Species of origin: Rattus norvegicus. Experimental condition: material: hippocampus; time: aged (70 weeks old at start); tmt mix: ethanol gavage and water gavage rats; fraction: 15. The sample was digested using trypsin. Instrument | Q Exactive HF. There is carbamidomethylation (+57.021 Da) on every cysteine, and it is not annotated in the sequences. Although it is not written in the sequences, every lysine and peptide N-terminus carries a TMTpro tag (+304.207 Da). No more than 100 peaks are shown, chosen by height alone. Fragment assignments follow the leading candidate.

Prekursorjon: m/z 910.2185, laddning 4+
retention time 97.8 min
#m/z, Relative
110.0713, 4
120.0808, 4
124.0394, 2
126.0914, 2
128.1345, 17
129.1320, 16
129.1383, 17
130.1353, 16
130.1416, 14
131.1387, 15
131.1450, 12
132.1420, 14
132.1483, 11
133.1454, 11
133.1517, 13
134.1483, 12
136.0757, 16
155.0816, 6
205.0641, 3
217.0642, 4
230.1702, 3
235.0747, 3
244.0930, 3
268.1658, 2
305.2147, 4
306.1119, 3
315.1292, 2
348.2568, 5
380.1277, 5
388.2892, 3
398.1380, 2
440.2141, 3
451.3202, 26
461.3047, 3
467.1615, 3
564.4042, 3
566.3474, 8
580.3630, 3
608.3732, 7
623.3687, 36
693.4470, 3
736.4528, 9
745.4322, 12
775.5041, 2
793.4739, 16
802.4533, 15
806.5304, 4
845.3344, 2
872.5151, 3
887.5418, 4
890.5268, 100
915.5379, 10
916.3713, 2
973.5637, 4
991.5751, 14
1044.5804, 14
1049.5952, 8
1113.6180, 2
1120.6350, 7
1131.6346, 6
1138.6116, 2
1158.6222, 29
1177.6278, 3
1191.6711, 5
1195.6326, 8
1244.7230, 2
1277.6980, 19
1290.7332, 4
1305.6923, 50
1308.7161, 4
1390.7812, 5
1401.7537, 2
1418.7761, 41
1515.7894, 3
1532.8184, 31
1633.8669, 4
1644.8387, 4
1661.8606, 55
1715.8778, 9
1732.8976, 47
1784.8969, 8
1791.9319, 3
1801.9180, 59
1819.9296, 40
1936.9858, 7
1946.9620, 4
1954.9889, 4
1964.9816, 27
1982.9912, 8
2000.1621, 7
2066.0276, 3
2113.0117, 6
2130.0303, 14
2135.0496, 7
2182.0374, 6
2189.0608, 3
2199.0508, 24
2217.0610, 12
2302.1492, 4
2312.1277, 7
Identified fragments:
y1: 451.3202
y2: 566.3474
y3: 623.3687
y4: 736.4528
y5: 793.4739
y6: 890.5268
y7: 991.5751
y8: 1138.6116
y9: 1195.6326
y10: 1308.7161
b2: 461.3047
b3: 608.3732
b4: 745.4322
b5: 802.4533
b6: 915.5379
b7: 1044.5804
b8: 1158.6222
b9: 1305.6923
b10: 1418.7761
b11: 1532.8184
b12: 1661.8606
b13: 1732.8976
b14: 1819.9296
b15: 1982.9912
b16: 2130.0303
b17: 2217.0610
y6-H2O: 872.5151
y7-H2O: 973.5637
y9-CH4SO: 1131.6346
y9-H2O: 1177.6278
y10-CH4SO: 1244.7230
b10-NH3: 1401.7537
b11-NH3: 1515.7894
b12-NH3: 1644.8387
b13-NH3: 1715.8778
b14-H2O: 1801.9180
b15-H2O: 1964.9816
b16-CH4SO: 2066.0276
b16-NH3: 2113.0117
b17-H2O: 2199.0508
b18-H2O: 2312.1277
a6: 887.5418
a9: 1277.6980
a10: 1390.7812
a12: 1633.8669
a14: 1791.9319
a15: 1954.9889
a17: 2189.0608
PG internal: 155.0816
GM(ox) internal: 205.0641
M(ox)S-H2O internal: 217.0642
M(ox)S internal: 235.0747
EN internal: 244.0930
PGL internal: 268.1658
GM(ox)T internal: 306.1119
NEA internal: 315.1292
SYM(ox)-H2O internal: 380.1277
SYM(ox) internal: 398.1380
PGLGD internal: 440.2141
immonium H: 110.0713
immonium F: 120.0808
immonium Y: 136.0757
tag ion: 305.2147
reporter ion: 128.1345
reporter ion: 129.1320
reporter ion: 129.1383
reporter ion: 130.1353
reporter ion: 130.1416
reporter ion: 131.1387
reporter ion: 131.1450
reporter ion: 132.1420
reporter ion: 132.1483
reporter ion: 133.1454
reporter ion: 133.1517
reporter ion: 134.1483
Best candidate: GVFHGIENFINEASYM(ox)SILGM(ox)TPGLGDK (very strong, 99%)
Modifications: oxidation on M16 and oxidation on M21
Elemental formula: C150[13C]14H255N35[15N]4O49S2
Calculated mass: 3636.8453 Da
Precursor mass error: -0.1 ppm
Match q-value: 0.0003
Taxon: Rattus norvegicus
Precursor neutral mass: 3636.845 Da
Residues the ladder does not order: G1-V2